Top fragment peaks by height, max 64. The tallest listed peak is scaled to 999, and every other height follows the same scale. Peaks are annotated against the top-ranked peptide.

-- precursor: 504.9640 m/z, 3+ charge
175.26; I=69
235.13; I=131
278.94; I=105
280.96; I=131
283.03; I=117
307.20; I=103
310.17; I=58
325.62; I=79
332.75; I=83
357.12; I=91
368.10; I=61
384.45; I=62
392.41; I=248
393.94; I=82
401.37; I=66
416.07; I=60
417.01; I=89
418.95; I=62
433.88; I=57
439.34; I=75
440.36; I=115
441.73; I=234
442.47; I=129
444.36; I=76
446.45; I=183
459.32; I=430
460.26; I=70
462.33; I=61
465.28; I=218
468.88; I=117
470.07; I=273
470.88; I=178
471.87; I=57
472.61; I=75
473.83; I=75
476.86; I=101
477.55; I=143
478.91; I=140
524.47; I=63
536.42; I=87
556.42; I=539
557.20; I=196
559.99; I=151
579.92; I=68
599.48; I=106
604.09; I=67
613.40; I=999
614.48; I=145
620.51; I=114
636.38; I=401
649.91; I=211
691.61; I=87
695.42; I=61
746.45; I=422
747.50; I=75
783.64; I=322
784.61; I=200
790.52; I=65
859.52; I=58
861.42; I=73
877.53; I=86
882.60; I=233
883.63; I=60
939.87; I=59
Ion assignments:
  613.40 y7
  556.42 y6
  459.32 y5
  392.41 b7-H2O++
  882.60 b8-H2O
  614.48 y7 iso1
  278.94 y6++
  307.20 y7++
  357.12 y8++
  460.26 y5 iso1
  401.37 b7++
  695.42 y8-NH3
  859.52 y9
Call: EIGKILFVGPPGTGK (confidence 90%)
Mods: none
Monoisotopic mass: 1511.8712 Da
Precursor mass error: -0.7 ppm
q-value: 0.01
Measured neutral mass: 1511.870 Da
Order not fixed by the main ion series: E1-L6, P11-K15

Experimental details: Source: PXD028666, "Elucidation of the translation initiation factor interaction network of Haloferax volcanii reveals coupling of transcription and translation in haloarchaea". Source species: Haloferax volcanii. Nickel-chelating Sepharose affinity eluates dialyzed, trypsin digested, C18 desalted; nanoLC on 50 cm C18 column, Orbitrap Velos Pro, data-dependent CID or HCD MS/MS; Proteome Discoverer SEQUEST search. Conditions of this sample: material: cytoplasmic extract, nickel affinity eluate; extract: His6-tag co-affinity isolation, tryptic digest. Protease: trypsin. Instrument used: LTQ Orbitrap Velos. Fragmentation used: CID. Expect fragment mass errors of up to 0.5 m/z.